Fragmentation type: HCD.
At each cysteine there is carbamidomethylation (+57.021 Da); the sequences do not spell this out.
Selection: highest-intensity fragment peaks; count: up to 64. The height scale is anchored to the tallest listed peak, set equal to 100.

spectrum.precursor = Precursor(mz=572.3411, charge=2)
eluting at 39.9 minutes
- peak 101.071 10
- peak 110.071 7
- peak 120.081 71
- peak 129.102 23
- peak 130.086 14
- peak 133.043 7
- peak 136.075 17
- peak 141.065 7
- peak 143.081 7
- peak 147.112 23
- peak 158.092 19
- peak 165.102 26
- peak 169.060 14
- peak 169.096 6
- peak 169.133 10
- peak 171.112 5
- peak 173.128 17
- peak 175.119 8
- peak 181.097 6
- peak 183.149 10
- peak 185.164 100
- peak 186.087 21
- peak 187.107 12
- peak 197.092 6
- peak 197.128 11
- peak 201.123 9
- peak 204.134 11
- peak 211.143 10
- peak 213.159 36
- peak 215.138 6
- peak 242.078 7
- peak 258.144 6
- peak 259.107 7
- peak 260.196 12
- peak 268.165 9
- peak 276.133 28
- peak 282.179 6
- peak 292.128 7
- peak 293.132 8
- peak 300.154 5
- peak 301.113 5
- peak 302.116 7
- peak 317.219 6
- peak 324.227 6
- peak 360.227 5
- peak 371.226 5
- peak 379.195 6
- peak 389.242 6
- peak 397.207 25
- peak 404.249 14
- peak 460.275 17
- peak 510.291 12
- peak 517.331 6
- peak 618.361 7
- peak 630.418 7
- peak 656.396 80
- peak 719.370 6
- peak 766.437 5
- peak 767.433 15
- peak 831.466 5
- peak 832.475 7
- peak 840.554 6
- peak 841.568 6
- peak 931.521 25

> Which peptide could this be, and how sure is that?
VIFQPVAELK
Estimated probability: 99%
Not ruled out: none

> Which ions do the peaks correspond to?
101.071	Imm-Q
120.081	Imm-F
129.102	y1-18
130.086	y1-17
147.112	y1
169.133	internal PV-28
171.112	internal VA
185.164	a2
197.128	internal PV
213.159	b2
260.196	y2
268.165	internal PVA
276.133	internal FQ
300.154	internal VAE
360.227	b3
371.226	y3-18
389.242	y3
397.207	internal PVAE
460.275	y4
510.291	internal PVAEL
656.396	y6
766.437	y7-18
767.433	y7-17
931.521	y8

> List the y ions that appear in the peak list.
y1, y2, y3, y4, y6 and y8.

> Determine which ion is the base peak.
m/z 185.164, ion a2, the first 2 residues (VI), charge 1+, minus CO.